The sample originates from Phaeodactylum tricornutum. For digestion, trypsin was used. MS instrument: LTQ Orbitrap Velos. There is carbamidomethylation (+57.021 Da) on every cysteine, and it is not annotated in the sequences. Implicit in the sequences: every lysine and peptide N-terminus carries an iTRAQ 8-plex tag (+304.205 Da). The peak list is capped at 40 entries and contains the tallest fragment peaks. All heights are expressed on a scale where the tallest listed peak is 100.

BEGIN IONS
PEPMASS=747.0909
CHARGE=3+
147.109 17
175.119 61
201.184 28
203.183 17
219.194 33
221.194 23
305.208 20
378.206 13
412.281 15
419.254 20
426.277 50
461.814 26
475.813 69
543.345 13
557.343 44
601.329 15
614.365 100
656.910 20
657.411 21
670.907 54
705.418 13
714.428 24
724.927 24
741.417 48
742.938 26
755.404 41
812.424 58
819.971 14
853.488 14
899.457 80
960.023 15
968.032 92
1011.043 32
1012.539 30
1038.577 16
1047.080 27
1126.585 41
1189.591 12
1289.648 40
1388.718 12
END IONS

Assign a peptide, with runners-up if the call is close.
NKVYNLSGPGPITDR
ID confidence: 99%
Other contenders: n/a

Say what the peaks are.
175.119 y1; 378.206 y7++; 419.254 b1; 426.277 b2++; 475.813 b3++; 557.343 b4++; 601.329 y5; 614.365 b5++; 670.907 b6++; 705.418 b7-H2O++; 714.428 b7++; 741.417 p-NH3+++; 742.938 b8++; 755.404 y7; 812.424 y8; 819.971 b10++; 899.457 y9; 1012.539 y10; 1126.585 y11; 1289.648 y12; 1388.718 y13